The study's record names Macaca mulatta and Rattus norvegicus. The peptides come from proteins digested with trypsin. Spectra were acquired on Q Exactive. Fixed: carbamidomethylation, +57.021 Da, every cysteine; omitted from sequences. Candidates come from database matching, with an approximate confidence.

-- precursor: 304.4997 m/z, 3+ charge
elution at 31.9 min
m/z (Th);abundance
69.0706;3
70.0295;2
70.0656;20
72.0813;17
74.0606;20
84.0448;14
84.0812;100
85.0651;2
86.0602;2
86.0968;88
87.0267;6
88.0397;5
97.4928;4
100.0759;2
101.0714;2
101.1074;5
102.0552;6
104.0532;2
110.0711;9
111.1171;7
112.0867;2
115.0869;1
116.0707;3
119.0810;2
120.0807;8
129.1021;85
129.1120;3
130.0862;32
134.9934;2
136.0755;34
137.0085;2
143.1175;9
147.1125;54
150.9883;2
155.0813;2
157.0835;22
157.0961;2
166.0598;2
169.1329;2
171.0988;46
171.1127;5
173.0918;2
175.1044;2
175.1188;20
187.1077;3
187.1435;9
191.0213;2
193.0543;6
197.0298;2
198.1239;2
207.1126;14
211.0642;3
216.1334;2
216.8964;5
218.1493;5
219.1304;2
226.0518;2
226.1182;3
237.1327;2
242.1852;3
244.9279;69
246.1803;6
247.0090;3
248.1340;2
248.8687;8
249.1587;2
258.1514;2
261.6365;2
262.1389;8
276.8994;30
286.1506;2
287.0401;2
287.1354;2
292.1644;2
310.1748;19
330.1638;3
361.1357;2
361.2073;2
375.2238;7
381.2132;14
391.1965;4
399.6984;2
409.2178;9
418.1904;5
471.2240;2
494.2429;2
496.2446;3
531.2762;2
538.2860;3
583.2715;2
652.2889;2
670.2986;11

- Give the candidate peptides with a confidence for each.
  LKSSDAYK (0.99)

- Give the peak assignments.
  74.0606 = y1^2+ | 84.0812 = Imm-K-NH3 | 86.0968 = Imm-L/I | 88.0397 = Imm-D | 101.1074 = Imm-K | 129.1021 = y1-H2O | 130.0862 = y1-NH3 | 136.0755 = Imm-Y | 147.1125 = y1 | 242.1852 = b2 | 292.1644 = y2-H2O | 310.1748 = y2 | 361.1357 = int(SSDA) | 381.2132 = y3 | 399.6984 = y7^2+ | 418.1904 = int(KSSD) | 496.2446 = y4 | 531.2762 = b5 | 583.2715 = y5 | 652.2889 = y6-H2O | 670.2986 = y6